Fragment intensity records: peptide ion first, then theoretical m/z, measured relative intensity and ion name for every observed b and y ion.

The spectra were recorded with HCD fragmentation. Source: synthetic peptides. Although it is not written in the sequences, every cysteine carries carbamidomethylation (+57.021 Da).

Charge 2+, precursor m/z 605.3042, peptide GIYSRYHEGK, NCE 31
```text
  147.11: 15 y(1)
  171.11: 13 b(2)
  204.13: 81 y(2)
  333.18: 35 y(3)
  334.18: 8 b(3)
  438.72: 9 y(7)^2+
  439.22: 30 b(7)^2+
  470.24: 16 y(4)
  503.74: 43 b(8)^2+
  520.25: 57 y(8)^2+
  532.25: 41 b(9)^2+
  576.79: 8 y(9)^2+
  577.31: 20 b(5)
  633.30: 10 y(5)
  740.37: 18 b(6)
  789.40: 4 y(6)
  876.43: 37 y(7)
  877.43: 100 b(7)
  1006.47: 73 b(8)
  1039.50: 77 y(8)
  1063.50: 14 b(9)
```

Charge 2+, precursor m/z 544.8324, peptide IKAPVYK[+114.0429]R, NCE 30
```text
  175.12: 5 y(1)
  242.19: 28 b(2)
  313.22: 23 b(3)
  388.72: 21 y(5)^2+
  417.26: 1 y(2)
  424.24: 11 y(6)^2+
  488.29: 22 y(7)^2+
  580.32: 7 y(3)
  679.39: 4 y(4)
  776.44: 100 y(5)
  847.48: 93 y(6)
  975.57: 2 y(7)
```

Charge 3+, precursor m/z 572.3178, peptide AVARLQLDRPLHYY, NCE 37
```text
  171.11: 7 b(2)
  182.08: 9 y(1)
  242.15: 2 b(3)
  345.14: 20 y(2)
  398.25: 4 b(4)
  424.72: 1 y(6)^2+
  482.20: 3 y(3)
  511.34: 2 b(5)
  512.31: 18 b(9)^2+
  560.83: 6 b(10)^2+
  617.37: 80 b(11)^2+
  639.39: 4 b(6)
  685.90: 100 b(12)^2+
  692.34: 2 y(5)
  752.48: 1 b(7)
  767.44: 2 b(13)^2+
  772.92: 6 y(12)^2+
  822.45: 7 y(13)^2+
  848.44: 2 y(6)
  867.50: 17 b(8)
  1233.74: 3 b(11)
```

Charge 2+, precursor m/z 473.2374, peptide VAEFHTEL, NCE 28
```text
  132.10: 28 y(1)
  171.11: 100 b(2)
  300.16: 6 b(3)
  362.19: 4 y(3)
  407.69: 3 b(7)^2+
  423.70: 2 y(7)^2+
  499.25: 38 y(4)
  584.28: 4 b(5)
  646.32: 25 y(5)
  685.33: 3 b(6)
  775.36: 56 y(6)
  814.37: 6 b(7)
  846.40: 81 y(7)
```

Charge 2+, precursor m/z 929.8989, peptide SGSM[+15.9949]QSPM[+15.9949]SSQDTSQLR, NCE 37
```text
  145.06: 7 b(2)
  175.12: 35 y(1)
  232.09: 30 b(3)
  288.20: 19 y(2)
  379.13: 21 b(4)
  416.26: 16 y(3)
  503.29: 30 y(4)
  507.19: 9 b(5)
  594.22: 12 b(6)
  604.34: 100 y(5)
  633.29: 16 y(11)^2+
  719.37: 35 y(6)
  847.43: 28 y(7)
  934.46: 44 y(8)
  1021.49: 65 y(9)
  1168.53: 7 y(10)
  1265.58: 51 y(11)
  1352.61: 16 y(12)
```

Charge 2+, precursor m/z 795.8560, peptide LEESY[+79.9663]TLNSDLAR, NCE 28
```text
  175.12: 19 y(1)
  243.13: 90 b(2)
  246.16: 20 y(2)
  359.24: 28 y(3)
  372.18: 31 b(3)
  459.21: 7 b(4)
  474.27: 18 y(4)
  561.30: 53 y(5)
  610.27: 13 y(10)^2+
  674.79: 16 y(11)^2+
  675.34: 99 y(6)
  702.24: 6 b(5)
  739.31: 10 y(12)^2+
  788.43: 60 y(7)
  803.29: 6 b(6)
  889.47: 100 y(8)
  1030.41: 2 b(8)
  1132.50: 46 y(9)
  1219.54: 88 y(10)
  1232.47: 2 b(10)
  1348.58: 25 y(11)
  1477.62: 3 y(12)
```